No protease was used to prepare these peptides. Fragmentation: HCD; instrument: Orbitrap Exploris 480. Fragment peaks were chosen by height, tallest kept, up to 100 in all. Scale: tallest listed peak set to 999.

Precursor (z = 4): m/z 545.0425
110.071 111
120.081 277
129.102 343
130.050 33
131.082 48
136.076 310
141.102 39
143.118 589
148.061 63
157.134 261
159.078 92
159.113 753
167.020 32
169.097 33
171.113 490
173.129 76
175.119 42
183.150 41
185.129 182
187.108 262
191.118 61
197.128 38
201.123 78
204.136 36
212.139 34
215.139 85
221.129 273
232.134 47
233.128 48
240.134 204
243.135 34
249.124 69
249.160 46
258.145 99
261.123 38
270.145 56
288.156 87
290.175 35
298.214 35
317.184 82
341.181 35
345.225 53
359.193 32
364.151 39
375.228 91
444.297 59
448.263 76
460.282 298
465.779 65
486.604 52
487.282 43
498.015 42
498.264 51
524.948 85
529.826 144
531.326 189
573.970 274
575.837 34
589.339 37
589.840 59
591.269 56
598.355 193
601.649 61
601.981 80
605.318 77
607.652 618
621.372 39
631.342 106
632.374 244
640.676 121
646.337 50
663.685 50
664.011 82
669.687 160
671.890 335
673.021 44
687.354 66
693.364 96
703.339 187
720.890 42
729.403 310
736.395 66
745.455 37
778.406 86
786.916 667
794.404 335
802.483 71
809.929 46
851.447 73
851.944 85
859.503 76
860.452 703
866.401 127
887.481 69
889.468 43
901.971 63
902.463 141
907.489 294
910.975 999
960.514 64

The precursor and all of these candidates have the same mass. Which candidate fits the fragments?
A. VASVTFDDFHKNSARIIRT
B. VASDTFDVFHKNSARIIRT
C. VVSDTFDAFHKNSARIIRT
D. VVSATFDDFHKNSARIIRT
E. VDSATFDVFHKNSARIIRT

Option A. How many b and y ions does each candidate match? 19 for A, 11 for B, 7 for C, 16 for D and 6 for E.

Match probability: 0.99
Peak assignments:
  465.779 y_8++
  529.826 y_9++
  598.355 y_10++
  671.890 y_11++
  448.263 y_11+++
  729.403 y_12++
  486.604 y_12+++
  786.916 y_13++
  524.948 y_13+++
  860.452 y_14++
  573.970 y_14+++
  910.975 y_15++
  607.652 y_15+++
  960.514 y_16++
  640.676 y_16+++
  669.687 y_17+++
  693.364 y_18+++
  171.113 b_2
  258.145 b_3
  589.840 y_10-NH3++
  720.890 y_12-NH3++
  778.406 y_13-NH3++
  851.447 y_14-H2O++
  851.944 y_14-NH3++
  901.971 y_15-H2O++
  902.463 y_15-NH3++
  240.134 b_3-H2O
  143.118 a_2
  131.082 AS-CO internal
  159.078 AS internal
  159.113 SV-CO internal
  169.097 SV-H2O internal
  173.129 VT-CO internal
  187.108 SV internal
  201.123 VT internal
  221.129 TF-CO internal
  249.124 TF internal
  270.145 SVT-H2O internal
  288.156 SVT internal
  359.193 ASVT internal
  364.151 TFD internal
  110.071 imm H
  120.081 imm F
Likely interfering peptide: AFKAINQGGLTSVAVR (3+), giving y_1 175.119, y_3 345.225, y_4 444.297, b_5 531.326, y_6 632.374, y_7 745.455, y_8 802.483, y_9 859.503, b_9 887.481